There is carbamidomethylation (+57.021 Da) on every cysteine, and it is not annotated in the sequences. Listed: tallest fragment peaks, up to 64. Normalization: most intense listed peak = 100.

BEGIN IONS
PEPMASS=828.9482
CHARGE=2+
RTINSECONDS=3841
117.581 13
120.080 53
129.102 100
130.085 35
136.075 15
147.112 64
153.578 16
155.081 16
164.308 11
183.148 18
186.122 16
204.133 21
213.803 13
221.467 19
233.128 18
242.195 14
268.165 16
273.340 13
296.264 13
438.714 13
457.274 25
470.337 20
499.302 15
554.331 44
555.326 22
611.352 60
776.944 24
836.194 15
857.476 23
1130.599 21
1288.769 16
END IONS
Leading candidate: MKGPILCFVGPPGVGK [highly likely, 90%]
Calculated monoisotopic mass: 1655.8891 Da
Precursor error: -4.4 ppm
Matched intensity: 63%
Protein: Lon protease (lon, A0A0K2GGH6)
Precursor neutral mass: 1655.882 Da
Order not fixed by the main ion series: M1-I5, L6-C7, F8-V9, P12-V14
Matched peaks:
120.08  immonium F
129.10  y1-H2O
130.09  y1-NH3
147.11  y1
155.08  internal GP
186.12  y2-H2O
204.13  y2
268.17  internal GPI
457.27  y5
554.33  y6
611.35  y7
857.48  y9
1130.60  y11

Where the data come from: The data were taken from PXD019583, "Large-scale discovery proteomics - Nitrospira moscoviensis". Biological source: Nitrospira moscoviensis. The sample: run type: fraction series; strain: M-1; genome: NZ_CP011801.1; material: cells; medium: NOB mineral salts medium with nitrite; setting: membrane bioreactor, steady state; extract: soluble protein fraction, high pH reversed-phase fractionated; fraction: high pH fraction 8. Proteolytic enzyme: trypsin. Source instrument: Q Exactive.